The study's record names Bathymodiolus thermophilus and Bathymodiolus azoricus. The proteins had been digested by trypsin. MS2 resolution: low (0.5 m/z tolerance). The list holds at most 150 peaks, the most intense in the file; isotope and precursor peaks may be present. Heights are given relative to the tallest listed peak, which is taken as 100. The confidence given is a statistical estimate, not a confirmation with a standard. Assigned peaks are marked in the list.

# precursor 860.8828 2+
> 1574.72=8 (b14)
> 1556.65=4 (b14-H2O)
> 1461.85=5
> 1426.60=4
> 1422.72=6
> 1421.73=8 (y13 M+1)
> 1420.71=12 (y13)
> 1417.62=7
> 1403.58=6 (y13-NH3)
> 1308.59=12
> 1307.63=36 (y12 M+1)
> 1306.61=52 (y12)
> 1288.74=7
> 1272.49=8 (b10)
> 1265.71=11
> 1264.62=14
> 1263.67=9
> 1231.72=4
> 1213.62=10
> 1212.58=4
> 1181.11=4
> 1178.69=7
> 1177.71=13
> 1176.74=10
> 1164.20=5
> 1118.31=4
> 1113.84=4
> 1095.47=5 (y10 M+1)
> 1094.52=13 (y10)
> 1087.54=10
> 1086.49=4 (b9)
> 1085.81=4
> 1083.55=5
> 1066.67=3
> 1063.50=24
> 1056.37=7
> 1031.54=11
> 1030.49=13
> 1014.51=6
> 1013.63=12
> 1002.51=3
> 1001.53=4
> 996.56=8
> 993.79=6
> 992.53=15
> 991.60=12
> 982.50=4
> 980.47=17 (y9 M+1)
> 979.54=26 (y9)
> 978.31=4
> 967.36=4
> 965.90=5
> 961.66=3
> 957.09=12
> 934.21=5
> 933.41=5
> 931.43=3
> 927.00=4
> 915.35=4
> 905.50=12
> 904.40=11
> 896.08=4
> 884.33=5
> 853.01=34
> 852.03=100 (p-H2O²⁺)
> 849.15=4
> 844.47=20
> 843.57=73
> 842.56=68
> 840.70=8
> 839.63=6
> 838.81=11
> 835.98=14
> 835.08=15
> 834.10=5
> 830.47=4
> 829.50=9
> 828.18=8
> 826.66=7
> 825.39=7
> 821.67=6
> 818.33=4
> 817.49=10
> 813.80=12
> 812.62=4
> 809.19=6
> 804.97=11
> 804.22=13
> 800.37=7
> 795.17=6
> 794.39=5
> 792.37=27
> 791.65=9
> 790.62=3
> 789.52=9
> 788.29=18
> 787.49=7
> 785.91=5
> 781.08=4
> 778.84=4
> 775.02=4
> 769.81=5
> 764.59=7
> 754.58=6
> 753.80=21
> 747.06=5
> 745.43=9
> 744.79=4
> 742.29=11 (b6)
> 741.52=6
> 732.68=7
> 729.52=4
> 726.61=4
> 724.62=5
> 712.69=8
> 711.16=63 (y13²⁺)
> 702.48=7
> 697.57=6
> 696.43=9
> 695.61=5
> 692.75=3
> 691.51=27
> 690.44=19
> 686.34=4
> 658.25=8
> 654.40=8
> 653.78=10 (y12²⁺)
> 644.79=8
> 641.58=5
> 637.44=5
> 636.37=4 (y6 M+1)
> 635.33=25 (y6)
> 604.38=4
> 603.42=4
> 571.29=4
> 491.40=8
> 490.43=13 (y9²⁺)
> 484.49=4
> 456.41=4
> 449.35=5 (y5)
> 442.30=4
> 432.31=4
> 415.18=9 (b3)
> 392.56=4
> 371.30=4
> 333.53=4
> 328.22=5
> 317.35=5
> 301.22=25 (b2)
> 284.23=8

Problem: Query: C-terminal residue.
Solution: That is lysine (K).

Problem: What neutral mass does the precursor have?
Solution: 1719.751 Da, from (m/z − 1.00728) × 2.

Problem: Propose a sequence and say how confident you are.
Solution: NWNPDDKSEWGSTGK
Reliability: almost certain